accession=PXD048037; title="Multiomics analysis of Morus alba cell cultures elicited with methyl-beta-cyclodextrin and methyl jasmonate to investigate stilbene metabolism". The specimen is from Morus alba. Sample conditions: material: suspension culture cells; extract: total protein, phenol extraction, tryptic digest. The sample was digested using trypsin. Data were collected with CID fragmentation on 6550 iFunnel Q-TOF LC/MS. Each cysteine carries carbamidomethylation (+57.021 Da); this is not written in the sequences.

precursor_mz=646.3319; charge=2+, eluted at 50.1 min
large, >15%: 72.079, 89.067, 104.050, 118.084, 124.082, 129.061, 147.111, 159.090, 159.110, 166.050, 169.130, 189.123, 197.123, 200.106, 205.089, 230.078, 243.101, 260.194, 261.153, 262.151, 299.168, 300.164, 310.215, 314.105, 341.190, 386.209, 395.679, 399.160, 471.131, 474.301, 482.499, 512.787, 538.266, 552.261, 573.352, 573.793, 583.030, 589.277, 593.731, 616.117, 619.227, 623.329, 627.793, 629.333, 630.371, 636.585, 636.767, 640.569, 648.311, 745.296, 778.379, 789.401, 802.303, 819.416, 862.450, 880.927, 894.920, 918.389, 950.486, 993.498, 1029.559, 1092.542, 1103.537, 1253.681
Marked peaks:
118.084 → y1 +V
189.123 → y2 +A
819.416 → y8
993.498 → y10 +SS
1092.542 → y11 +V
200.106 → b2 +AQ
299.168 → b3 +V
386.209 → b4 +S
1103.537 → b11
72.079 → imm V
Possible identities:
#1 AQVSSPVSEPVAV plus a sodium ion in place of a proton (+21.982 Da), site not determined: 90%